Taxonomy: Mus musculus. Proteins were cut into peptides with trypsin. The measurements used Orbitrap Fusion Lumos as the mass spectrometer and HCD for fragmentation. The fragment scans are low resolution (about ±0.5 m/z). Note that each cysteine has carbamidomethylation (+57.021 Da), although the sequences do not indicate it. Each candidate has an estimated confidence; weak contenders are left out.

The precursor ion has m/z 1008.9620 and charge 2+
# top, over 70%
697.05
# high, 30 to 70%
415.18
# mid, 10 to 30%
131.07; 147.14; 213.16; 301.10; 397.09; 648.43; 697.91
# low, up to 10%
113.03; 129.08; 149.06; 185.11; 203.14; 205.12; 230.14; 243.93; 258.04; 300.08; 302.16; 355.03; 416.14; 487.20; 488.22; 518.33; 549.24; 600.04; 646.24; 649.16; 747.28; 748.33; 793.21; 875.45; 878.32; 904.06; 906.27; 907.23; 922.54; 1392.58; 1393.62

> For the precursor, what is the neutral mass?
That works out to 2015.909 Da: (m/z − 1.00728) × 2.

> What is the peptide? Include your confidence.
[Gln->pyro-Glu]-QVPDSDPPCYQFLWGPK
Reliability: 99%
Next best: none

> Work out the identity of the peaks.
697.05 = y11(2+), 147.14 = y1, 648.43 = y10(2+), 301.10 = y3, 487.20 = y4, 875.45 = y7, 129.08 = y1-18, 243.93 = y2, 1392.58 = y11, 747.28 = y6, 488.22 = y4 M+1, 1393.62 = y11 M+1, 904.06 = y15(2+)

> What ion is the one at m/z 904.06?
m/z: 904.06 | Ion: y15(2+) | Description: the last 15 residues (PDSDPPCYQFLWGPK), charge 2+

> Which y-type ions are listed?
y1, y2, y3, y4, y6, y7, y10, y11 and y15.

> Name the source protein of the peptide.
MCG1035416 (mCG_1035416, A0ABJ3HKR0), residues 257 to 273.